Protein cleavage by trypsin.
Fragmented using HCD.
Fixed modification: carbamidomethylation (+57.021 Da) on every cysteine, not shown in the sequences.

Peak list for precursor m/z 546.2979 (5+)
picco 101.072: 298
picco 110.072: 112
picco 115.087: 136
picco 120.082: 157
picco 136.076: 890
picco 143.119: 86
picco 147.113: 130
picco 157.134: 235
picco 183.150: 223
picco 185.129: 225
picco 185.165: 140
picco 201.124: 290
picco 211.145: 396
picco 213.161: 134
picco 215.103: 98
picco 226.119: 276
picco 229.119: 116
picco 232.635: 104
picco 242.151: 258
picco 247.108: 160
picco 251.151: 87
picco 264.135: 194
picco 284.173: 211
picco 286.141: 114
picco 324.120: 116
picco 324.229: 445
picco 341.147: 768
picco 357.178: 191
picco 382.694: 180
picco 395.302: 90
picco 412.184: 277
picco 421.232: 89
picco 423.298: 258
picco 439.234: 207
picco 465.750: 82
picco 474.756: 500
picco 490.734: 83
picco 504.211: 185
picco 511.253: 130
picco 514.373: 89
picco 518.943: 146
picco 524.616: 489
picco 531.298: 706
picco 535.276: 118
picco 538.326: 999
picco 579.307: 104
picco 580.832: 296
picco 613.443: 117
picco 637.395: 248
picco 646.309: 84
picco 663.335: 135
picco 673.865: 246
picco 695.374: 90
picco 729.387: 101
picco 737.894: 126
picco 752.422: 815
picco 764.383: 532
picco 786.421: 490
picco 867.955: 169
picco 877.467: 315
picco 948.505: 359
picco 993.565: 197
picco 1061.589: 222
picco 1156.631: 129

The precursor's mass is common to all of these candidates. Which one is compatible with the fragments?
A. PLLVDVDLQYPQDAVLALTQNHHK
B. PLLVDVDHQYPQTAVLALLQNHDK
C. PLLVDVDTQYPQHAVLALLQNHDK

A
Matching the b and y ions to the spectrum gives 27 for A, 8 for B and 8 for C.

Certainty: 0.99
Peak annotations: b5 = 538.326 | imm(Y) = 136.076 | b7 = 752.422 | int PQD = 341.147 | y9^2 = 531.298 | y6 = 764.383 | y8^2 = 474.756 | y14^2 = 786.421 | y14^3 = 524.616 | b3 = 324.229 | b2 = 211.145 | y8 = 948.505 | y7 = 877.467 | imm(Q) = 101.072 | y10^2 = 580.832 | int DL-CO = 201.124 | int PQDA = 412.184 | int PQ = 226.119 | int LQ = 242.151 | b4 = 423.298 | b6 = 637.395 | y12^2 = 673.865 | int LA-CO = 157.134 | int LA = 185.129 | a2 = 183.150 | y9 = 1061.589 | y2 = 284.173 | y7^2 = 439.234 | b9 = 993.565 | int DLQ = 357.178 | int YPQD = 504.211 | y6^2 = 382.694 | y15^2 = 867.955 | int LV-CO = 185.165 | y5 = 663.335 | int LV = 213.161 | int PQDAV = 511.253 | y1 = 147.113 | b10 = 1156.631 | y13^2 = 737.894 | y4 = 535.276 | int DL = 229.119 | int DAV = 286.141 | imm(H) = 110.072 | y13-NH3^2 = 729.387 | int VD = 215.103 | a4 = 395.302 | y3 = 421.232 | y5-NH3 = 646.309 | y8-H2O^2 = 465.750